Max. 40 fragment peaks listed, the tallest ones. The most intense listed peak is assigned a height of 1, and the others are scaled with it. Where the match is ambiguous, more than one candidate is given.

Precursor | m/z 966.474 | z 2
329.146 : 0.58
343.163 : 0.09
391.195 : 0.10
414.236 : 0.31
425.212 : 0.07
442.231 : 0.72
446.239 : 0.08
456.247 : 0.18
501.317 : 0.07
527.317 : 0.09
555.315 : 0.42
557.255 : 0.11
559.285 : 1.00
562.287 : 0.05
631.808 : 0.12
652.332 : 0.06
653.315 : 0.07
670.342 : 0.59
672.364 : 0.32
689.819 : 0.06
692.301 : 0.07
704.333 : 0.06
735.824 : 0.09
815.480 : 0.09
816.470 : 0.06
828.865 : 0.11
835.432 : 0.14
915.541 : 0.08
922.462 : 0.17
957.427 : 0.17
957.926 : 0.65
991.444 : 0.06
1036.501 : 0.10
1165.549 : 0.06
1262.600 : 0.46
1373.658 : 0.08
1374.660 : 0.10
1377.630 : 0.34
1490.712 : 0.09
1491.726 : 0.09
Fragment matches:
- 391.195: y3 +SER
- 559.285: y5 +PA
- 672.364: y6 +L
- 835.432: y7 +Y
- 922.462: y8 +S
- 1036.501: y9 +N
- 1165.549: y10 +E
- 1262.600: y11 +P
- 631.808: y11^2
- 1377.630: y12 +D
- 1490.712: y13 +I
- 329.146: b3 +VND
- 442.231: b4 +I
- 555.315: b5 +I
- 670.342: b6 +D
- 1373.658: b12
- 652.332: b6-H2O
- 653.315: b6-NH3
- 414.236: a4
- 527.317: a5
- 343.163: internal-NDI
- 456.247: internal-NDII
- 1374.660: b12 iso1
- 1491.726: y13 iso1
Best candidate: VNDIIDPENSYLPASER
Reliability: 0.99
PTMs: none
Formula: C83H130N22O31
Theoretical neutral mass: 1930.9272 Da
Cleavages seen: 11 of 16
Observed mass: 1930.933 Da
Stretches of unproven order: V1-D3, P13-A14, S15-R17

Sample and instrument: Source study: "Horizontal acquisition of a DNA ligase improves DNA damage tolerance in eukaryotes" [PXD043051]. Origin (species): Adineta vaga. Sample details: material: whole animal soluble protein extract. Protease for the digest: trypsin. Instrument | timsTOF Pro.